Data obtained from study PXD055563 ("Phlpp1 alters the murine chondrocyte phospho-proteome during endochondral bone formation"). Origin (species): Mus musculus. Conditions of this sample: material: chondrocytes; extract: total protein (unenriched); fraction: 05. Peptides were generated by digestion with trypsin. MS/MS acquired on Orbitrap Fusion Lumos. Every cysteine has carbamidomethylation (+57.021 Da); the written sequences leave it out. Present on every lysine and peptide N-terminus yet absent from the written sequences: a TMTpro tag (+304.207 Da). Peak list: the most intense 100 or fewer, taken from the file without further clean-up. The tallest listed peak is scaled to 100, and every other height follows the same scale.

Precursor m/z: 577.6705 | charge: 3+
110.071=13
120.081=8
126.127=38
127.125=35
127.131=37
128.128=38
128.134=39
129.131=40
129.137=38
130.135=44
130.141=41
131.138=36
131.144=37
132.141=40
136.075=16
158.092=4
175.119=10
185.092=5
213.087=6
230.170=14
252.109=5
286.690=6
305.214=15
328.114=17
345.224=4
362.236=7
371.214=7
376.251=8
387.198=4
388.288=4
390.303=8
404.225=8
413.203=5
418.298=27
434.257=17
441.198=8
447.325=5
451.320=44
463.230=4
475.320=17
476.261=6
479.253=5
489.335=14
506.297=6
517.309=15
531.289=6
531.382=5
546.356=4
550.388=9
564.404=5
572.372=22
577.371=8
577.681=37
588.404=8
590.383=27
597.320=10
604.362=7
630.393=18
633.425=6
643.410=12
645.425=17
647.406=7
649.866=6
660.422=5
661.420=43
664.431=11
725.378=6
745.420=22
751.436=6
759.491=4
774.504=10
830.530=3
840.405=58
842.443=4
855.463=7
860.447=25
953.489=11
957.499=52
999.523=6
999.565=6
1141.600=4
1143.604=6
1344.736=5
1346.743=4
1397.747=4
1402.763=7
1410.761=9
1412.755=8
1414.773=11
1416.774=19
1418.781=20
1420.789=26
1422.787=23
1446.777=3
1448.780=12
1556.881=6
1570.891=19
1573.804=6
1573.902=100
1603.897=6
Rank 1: IATALPDDIITQR
Confidence in the match: 99%
Chemical formula: C70[13C]7H132N18[15N]2O24
Theoretical neutral mass: 1729.9899 Da
Matched intensity: 53%
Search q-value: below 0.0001
Protein: DnaJ homolog subfamily C member 1 (Dnajc1, Q61712)
Precursor neutral mass: 1729.990 Da
Order not shown by the fragments: T11-Q12
Peak assignments:
  175.119 y1
  404.225 y3
  517.309 y4
  630.393 y5
  745.420 y6
  860.447 y7
  957.499 y8
  479.253 y8++
  418.298 b1
  489.335 b2
  590.383 b3
  661.420 b4
  774.504 b5
  1556.881 b12
  158.092 y1-NH3
  387.198 y3-NH3
  842.443 y7-H2O
  572.372 b3-H2O
  643.410 b4-H2O
  390.303 a1
  633.425 a4
  328.114 int. PDD
  441.198 int. LPDD
  305.214 intact tag
  126.127 reporter ion
  127.125 reporter ion
  127.131 reporter ion
  128.128 reporter ion
  128.134 reporter ion
  129.131 reporter ion
  129.137 reporter ion
  130.135 reporter ion
  130.141 reporter ion
  131.138 reporter ion
  131.144 reporter ion
  132.141 reporter ion